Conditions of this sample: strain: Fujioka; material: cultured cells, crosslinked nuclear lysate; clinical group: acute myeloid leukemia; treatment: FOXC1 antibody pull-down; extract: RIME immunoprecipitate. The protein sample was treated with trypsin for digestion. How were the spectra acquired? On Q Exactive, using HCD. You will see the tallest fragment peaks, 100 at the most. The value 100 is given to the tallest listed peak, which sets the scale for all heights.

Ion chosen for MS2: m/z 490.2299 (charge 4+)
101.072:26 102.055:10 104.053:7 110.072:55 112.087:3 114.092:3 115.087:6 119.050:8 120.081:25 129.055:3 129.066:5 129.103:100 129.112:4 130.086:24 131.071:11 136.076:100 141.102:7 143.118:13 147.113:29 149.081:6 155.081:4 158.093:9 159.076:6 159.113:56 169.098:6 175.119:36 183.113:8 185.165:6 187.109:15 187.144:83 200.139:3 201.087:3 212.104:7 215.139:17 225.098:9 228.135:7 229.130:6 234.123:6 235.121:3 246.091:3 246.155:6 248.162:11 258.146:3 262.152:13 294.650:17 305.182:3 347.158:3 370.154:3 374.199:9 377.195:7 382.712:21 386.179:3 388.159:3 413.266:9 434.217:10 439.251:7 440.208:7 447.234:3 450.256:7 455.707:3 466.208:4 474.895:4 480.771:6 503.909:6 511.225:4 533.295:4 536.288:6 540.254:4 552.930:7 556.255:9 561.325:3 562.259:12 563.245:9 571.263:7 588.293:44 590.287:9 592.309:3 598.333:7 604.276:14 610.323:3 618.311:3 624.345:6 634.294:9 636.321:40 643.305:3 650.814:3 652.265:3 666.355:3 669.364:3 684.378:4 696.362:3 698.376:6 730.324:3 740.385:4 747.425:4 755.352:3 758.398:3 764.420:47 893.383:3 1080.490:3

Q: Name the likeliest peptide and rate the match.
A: SVYSHPAHAEQYPGGMAR
Certainty: secure, 99%
Alternative assignments: none

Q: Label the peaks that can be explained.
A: {"101.072": "immonium Q", "102.055": "immonium E", "104.053": "immonium M", "110.072": "immonium H", "112.087": "immonium R-NH3", "129.112": "immonium R", "136.076": "immonium Y", "158.093": "y1-NH3", "159.113": "a2", "169.098": "b2-H2O", "175.119": "y1", "187.109": "b2", "212.104": "internal-PGG", "229.130": "y2-NH3", "246.091": "internal-GGM", "246.155": "y2", "294.650": "y6^2+", "370.154": "internal-YSH-H2O", "377.195": "y3", "388.159": "internal-YSH", "434.217": "y4", "440.208": "b8^2+", "540.254": "b10^2+", "556.255": "b5-H2O", "571.263": "y6-NH3", "588.293": "y6", "604.276": "b11^2+", "634.294": "internal-PAHAEQ"}

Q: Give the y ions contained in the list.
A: y1, y2, y3, y4 and y6.

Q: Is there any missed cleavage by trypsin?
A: There are none.

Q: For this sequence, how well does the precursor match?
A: Error in ppm: +0.2 (calculated m/z 490.2298).